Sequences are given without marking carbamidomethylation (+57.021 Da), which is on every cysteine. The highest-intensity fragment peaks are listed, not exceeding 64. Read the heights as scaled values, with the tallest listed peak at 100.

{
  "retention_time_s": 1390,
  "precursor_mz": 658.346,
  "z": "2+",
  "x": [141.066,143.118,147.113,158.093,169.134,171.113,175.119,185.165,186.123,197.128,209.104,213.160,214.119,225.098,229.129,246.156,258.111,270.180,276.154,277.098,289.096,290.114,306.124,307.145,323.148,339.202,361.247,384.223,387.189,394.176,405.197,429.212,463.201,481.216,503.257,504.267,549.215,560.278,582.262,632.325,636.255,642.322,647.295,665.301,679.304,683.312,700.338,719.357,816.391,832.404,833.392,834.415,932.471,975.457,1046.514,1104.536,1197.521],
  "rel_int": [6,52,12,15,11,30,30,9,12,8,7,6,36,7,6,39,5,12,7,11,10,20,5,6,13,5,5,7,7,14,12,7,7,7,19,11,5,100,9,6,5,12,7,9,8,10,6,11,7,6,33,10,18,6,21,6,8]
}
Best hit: GIVNVNSQVEEK [0.99]
Modified residues: none
Theoretical neutral mass: 1314.6779 Da
Backbone bonds with an ion: 10 of 11
Neutral mass: 1314.677 Da
Order not fixed by the main ion series: G1-I2
Ion assignments: 143.118 = a2 | 147.113 = y1 | 171.113 = b2 | 270.180 = b3 | 276.154 = y2 | 384.223 = b4 | 387.189 = y3-H2O | 405.197 = y3 | 429.212 = internal VNSQ | 504.267 = y4 | 632.325 = y5 | 719.357 = y6 | 833.392 = y7 | 932.471 = y8 | 1046.514 = y9

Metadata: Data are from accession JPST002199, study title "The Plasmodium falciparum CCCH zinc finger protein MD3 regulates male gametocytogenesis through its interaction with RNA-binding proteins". BioID proximity labelling in gametocytes, streptavidin enrichment of biotinylated proteins, then LC-MS/MS proteomics. Recorded for this sample: organism: Plasmodium falciparum. Peptides were produced with trypsin as the protease. Fragmentation: HCD.